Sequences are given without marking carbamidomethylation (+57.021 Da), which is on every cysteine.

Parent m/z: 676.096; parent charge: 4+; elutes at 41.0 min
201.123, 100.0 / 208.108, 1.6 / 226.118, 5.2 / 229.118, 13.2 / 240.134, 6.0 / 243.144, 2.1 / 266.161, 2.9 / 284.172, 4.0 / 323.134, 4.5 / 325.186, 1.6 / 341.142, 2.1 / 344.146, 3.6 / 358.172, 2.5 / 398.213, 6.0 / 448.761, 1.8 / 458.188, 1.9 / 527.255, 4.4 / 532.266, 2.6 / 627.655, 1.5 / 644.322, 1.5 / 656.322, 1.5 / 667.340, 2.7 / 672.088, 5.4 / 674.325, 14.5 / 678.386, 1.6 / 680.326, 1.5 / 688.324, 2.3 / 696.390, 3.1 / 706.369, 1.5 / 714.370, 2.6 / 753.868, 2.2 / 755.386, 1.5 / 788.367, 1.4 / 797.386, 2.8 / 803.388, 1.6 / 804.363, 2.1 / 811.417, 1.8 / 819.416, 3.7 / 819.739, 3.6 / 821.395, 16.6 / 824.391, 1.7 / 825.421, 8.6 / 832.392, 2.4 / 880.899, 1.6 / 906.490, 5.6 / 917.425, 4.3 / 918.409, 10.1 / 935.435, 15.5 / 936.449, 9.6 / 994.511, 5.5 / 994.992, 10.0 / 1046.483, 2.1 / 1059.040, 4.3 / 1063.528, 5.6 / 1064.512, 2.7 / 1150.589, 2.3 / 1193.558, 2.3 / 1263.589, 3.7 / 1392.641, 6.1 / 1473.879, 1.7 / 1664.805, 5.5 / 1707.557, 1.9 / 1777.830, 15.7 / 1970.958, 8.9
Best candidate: DIDNKKPINASLEAEKNFFENHK - near certain, 99%
PTMs: none
Monoisotopic mass: 2700.3507 Da
Explained intensity: 73%
Bonds covered: 17 of 22
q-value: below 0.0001
Source protein: Vacuolar protein sorting-associated protein 1 (SMACR_04485, A0A8S8ZX08)
Location: 273-295
Taxon: Sordaria macrospora
Neutral mass: 2700.355 Da
Order not fixed by the main ion series: D1-I2, A10-L12, H22-K23
Annotation:
y2 +HK: 284.17
y3 +N: 398.21
y4 +E: 527.26
y5 +F: 674.33
y6 +F: 821.40
y7 +N: 935.44
y8 +K: 1063.53
y8 2+: 532.27
y10 +AE: 1263.59
y11 +E: 1392.64
y14 2+ +ASL: 832.39
y15 +N: 1777.83
y17 2+ +PI: 994.51
b2 +DI: 229.12
b3 +D: 344.15
b4 +N: 458.19
b6 +KK: 714.37
b7 +P: 811.42
b14 2+: 755.39
b17 3+ +EKN: 627.66
y2-H2O: 266.16
y5-H2O: 656.32
y6-H2O: 803.39
y6-NH3: 804.36
y7-H2O: 917.43
y7-NH3: 918.41
y11-NH3 2+: 688.32
y13-NH3 2+: 788.37
y15-NH3 2+: 880.90
y17-NH3: 1970.96
b8-H2O: 906.49
a2: 201.12
internal NK: 243.14
internal PIN: 325.19
internal DNK: 358.17

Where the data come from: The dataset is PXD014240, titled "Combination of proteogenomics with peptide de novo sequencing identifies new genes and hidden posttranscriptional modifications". In terms of species, the sample is from Sordaria macrospora. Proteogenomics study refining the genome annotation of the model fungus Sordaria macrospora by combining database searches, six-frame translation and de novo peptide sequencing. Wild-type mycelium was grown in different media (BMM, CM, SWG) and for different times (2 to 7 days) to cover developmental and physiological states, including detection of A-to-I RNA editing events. Experimental condition: strain: R19027 (wild type); genotype: wild type; genome: PRJNA391581; material: mycelium; time: 7 days; medium: BMM liquid medium; method: trypsin digestion, pH 8. Enzyme used for proteolysis: trypsin.